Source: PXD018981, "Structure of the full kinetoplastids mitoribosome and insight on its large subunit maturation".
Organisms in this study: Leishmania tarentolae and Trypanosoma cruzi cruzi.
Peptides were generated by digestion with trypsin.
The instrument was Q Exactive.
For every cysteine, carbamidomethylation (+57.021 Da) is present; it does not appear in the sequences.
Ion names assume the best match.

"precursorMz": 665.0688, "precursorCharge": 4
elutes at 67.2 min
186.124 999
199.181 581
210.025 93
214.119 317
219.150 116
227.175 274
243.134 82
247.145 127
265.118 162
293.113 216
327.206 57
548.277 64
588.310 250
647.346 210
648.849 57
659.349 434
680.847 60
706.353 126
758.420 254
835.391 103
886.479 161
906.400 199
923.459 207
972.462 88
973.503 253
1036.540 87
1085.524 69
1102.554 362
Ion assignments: 186.124: a2; 214.119: b2; 706.353: y7; 835.391: y8; 972.462: y9; 1085.524: b10; 548.277: y5; 327.206: b3
Call: NVLEGRGTEEAALSSGNHESASAQSR
Est. probability: 90%
Modifications: none
Elemental formula: C105H173N37O44
Calculated mass: 2656.2437 Da
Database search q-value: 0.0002
From protein: Uncharacterized protein (LtaPh_1612200, A0A640KCQ4)
Organism: Leishmania tarentolae
Another precursor seems to contribute: LIESGAVAGVQER, charge 2, m/z 664.86; its peaks: 227.175: b2; 588.310: y5; 659.349: y6; 758.420: y7; 886.479: y9; 973.503: y10; 1102.554: y11